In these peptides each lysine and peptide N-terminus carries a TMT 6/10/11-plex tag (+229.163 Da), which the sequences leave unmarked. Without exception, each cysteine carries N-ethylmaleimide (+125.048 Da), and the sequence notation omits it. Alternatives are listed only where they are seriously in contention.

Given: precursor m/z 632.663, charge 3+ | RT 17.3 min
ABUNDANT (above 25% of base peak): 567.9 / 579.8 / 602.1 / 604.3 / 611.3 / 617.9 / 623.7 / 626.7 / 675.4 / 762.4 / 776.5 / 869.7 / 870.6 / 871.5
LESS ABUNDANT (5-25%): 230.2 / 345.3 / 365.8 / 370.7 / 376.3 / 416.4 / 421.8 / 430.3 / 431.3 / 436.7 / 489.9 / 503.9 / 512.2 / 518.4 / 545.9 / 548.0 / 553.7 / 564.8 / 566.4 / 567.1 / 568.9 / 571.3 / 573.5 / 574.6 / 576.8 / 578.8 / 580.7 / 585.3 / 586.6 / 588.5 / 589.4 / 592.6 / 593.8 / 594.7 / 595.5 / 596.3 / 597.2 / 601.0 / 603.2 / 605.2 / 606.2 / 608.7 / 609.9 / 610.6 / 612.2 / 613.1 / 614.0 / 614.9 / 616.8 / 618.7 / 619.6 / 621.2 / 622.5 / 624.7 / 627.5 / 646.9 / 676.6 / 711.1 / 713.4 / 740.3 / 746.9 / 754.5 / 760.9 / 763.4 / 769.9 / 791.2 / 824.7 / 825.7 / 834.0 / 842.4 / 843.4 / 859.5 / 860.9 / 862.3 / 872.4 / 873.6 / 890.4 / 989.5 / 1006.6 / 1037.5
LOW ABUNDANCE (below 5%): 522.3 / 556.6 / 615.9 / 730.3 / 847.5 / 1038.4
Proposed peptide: DRTQEFQSACK
Confidence in the match: 99%
Explained intensity: 31% | Bonds covered: 7 of 10 | Measured neutral mass: 1894.967 Da | Order not shown by the fragments: R2-E5
Ion assignments: 345.3 (b1); 376.3 (y1); 430.3 (b5++); 503.9 (b6++); 567.9 (b7++); 604.3 (y2); 605.2 (y2 isotope); 611.3 (b8++); 626.7 (p-H2O+++); 646.9 (b9++); 675.4 (y3); 713.4 (b4-NH3); 760.9 (b10++); 762.4 (y4); 763.4 (y4 isotope); 776.5 (y10++); 859.5 (b5); 890.4 (y5); 989.5 (b6-NH3); 1006.6 (b6); 1037.5 (y6); 1038.4 (y6 isotope)

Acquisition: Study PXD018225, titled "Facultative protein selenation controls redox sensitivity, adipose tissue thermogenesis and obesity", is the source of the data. Taxon: Mus musculus. Protease used: trypsin. Instrument and fragmentation method: LTQ Orbitrap Velos, CID. MS2 resolution: low (0.5 m/z tolerance).